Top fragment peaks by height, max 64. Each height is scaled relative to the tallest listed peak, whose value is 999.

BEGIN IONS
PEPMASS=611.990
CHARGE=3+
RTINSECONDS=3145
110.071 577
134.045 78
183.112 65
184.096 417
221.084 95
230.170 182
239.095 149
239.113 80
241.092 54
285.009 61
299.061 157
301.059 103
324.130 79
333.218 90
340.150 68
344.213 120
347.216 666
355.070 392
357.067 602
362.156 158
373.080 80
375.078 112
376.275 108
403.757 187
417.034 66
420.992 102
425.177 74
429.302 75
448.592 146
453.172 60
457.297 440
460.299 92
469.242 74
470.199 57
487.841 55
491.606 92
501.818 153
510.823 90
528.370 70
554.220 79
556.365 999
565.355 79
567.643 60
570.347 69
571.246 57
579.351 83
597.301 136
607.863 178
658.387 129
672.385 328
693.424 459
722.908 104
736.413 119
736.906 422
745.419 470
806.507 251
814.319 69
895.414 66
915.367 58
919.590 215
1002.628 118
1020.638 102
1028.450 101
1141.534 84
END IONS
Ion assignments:
ion	m/z
y1+ +D	134.045
y2+ +K[Succinyl]	362.156
y6+	814.319
y7+ +T	915.367
y8+ +I	1028.450
y9+ +I	1141.534
b1+ +[TMT6plex]-N	344.213
b2+ +L	457.297
b3+ +V	556.365
b4+ +H	693.424
b4++	347.216
b5+ +I	806.507
b5++	403.757
b6+ +I	919.590
b6++	460.299
b7+ +T	1020.638
b7++	510.823
b8++ +H	579.351
b9++ +G	607.863
b10++ +E	672.385
b11++ +E	736.906
b7-H2O+	1002.628
b7-H2O++	501.818
b8-H2O++	570.347
a2+	429.302
a3+	528.370
int. TH	239.113
int. HGE	324.130
int. THGE	425.177
int. HGEE	453.172
immonium H	110.071
intact tag	230.170
Likeliest peptide: [TMT6plex]-NLVHIITHGEEK[Succinyl]D
Match probability: 0.90
Other candidates: none close
Molecular formula: C77[13C]4H129N20[15N]O27 | Theoretical neutral mass: 1832.9471 Da | Share of listed intensity explained: 60% | Bonds covered: 12 of 12 | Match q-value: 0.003 | Protein: Myosin regulatory light chain 2, ventricular/cardiac muscle isoform (Myl2, P51667) | Location: 154-166

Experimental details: The sample under study is from Mus musculus. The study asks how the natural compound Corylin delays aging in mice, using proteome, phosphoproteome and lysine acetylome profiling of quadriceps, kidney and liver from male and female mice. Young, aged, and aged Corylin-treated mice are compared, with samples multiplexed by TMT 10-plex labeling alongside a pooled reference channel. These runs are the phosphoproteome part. Experimental condition: strain: C57BL/6J; material: quadriceps muscle; extract: TiO2 phosphopeptide enrichment (acetyl-lysine flow-through); sex: female; mixed groups: young, aged, aged + Corylin, pooled reference. The protein sample was treated with trypsin for digestion. Mass spectrometer used: Orbitrap Fusion Lumos.